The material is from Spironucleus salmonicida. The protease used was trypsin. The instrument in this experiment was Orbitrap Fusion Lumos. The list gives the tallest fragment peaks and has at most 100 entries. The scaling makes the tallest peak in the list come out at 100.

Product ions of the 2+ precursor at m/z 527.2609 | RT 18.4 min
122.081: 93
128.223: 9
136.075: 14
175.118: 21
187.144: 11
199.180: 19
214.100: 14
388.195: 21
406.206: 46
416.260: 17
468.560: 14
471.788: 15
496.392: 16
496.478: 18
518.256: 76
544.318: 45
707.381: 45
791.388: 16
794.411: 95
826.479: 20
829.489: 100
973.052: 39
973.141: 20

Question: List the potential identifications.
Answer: QMSYQQIR 99%

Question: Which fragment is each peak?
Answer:
- 794.411: y6
- 518.256: precursor-H2O++
- 544.318: y4
- 707.381: y5
- 175.118: y1
- 416.260: y3
- 136.075: Imm-Y

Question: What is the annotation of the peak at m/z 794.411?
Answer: The signal at m/z 794.411 is annotated y6: the last 6 residues (SYQQIR), charge 1+.